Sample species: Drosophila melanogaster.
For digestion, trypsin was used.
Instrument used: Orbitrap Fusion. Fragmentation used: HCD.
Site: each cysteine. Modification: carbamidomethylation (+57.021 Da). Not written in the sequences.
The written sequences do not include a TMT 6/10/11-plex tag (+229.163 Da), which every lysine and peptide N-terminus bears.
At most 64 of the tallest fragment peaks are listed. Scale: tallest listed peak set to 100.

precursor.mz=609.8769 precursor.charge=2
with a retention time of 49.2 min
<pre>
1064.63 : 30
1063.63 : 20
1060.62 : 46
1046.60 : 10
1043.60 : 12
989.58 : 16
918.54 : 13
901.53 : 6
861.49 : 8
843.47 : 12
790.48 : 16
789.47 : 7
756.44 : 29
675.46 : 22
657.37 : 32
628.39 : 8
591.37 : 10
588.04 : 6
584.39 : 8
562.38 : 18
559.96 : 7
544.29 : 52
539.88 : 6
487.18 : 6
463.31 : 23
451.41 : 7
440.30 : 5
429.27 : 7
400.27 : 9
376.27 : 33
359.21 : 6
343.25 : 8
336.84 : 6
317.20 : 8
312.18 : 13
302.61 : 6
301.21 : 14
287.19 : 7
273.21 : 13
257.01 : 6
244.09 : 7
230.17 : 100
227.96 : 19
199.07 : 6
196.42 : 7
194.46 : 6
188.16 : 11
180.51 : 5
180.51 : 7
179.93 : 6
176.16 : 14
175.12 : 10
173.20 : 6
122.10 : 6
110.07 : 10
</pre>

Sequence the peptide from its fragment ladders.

The precursor at m/z 609.8769 with charge 2+ has a neutral mass of 1217.739 Da.

y ions: C-terminus first, starting mass water plus a proton (19.018):
y1 376.27: +357.25 = K(+229.16)
y2 463.31: +87.04 = S
y3 562.38: +99.07 = V
y4 675.46: +113.08 = L/I
y5 790.48: +115.02 = D
y6 918.54: +128.06 = Q
Delta (MH+ - last y): 300.21 = A with the terminal +229.16

Reading from the N-terminal end, the b series starts at a proton (1.007):
b1 301.21: +300.20 = A with the terminal +229.16
b2 429.27: +128.06 = Q
b3 544.29: +115.02 = D
b4 657.37: +113.08 = L/I
b5 756.44: +99.07 = V
b6 843.47: +87.03 = S
Final b -> MH+ less water: 357.27 = K(+229.16)

Record: peptide AQDLVSK, matched; mass 1217.739 Da, calculated. The mass differences alone cannot distinguish L from I.

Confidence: 0.99
Fragment assignments: 376.27 = y1, 463.31 = y2, 562.38 = y3, 675.46 = y4, 790.48 = y5, 918.54 = y6, 301.21 = b1, 429.27 = b2, 544.29 = b3, 657.37 = b4, 756.44 = b5, 843.47 = b6, 273.21 = a1, 230.17 = intact tag